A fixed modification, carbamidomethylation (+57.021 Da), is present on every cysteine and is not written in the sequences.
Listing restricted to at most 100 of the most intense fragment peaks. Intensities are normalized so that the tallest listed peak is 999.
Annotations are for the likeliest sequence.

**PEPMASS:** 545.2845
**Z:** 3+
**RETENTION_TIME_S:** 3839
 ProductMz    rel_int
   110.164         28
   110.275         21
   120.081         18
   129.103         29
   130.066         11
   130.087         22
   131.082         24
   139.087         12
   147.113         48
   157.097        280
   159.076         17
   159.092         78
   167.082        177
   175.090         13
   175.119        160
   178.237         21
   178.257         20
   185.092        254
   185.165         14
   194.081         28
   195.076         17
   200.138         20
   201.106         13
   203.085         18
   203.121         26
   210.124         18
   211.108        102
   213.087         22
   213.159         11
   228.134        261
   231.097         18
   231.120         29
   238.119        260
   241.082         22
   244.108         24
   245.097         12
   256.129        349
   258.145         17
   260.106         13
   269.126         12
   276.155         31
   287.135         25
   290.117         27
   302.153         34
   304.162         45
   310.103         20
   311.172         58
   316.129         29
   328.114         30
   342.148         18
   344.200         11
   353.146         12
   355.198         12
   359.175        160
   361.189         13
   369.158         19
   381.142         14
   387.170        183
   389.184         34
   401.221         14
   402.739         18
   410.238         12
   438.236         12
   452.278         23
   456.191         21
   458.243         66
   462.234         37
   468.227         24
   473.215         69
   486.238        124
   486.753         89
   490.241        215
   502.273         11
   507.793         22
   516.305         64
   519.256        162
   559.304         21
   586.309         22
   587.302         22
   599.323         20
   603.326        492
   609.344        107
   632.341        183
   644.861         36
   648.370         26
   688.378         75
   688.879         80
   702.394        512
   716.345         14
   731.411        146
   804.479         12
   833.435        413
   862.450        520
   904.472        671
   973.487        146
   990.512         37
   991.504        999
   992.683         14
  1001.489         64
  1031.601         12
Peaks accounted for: y10(2+) (609.344); y4-NH3(2+) (211.108); y12(2+) isotope (688.879); immonium W (159.092); y12(2+) (688.378); y9(2+) (516.305); y1 (147.113); y11(2+) (644.861); b3-H2O (328.114); y1-H2O (129.103); y6 (648.370); y8(2+) (452.278); y1-NH3 (130.087); b2-H2O (241.082); y9-NH3(2+) (507.793); a2 (231.097); immonium F (120.081); y7(2+) (402.739); y4 (438.236); y7 (804.479); y9 (1031.601)
Peptide matches:
1. EESAWQVRPLGSFK	90%
Mods: none
Elemental formula: C74H112N20O22
Calculated monoisotopic mass: 1632.8260 Da
Matched intensity: 10%
Bond coverage: 9 of 13

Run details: The specimen is from Moorella thermoacetica ATCC 39073. Conditions of this sample: strain: ATCC 39073. Protease used: trypsin. MS/MS on Orbitrap Fusion Lumos, fragmentation by HCD.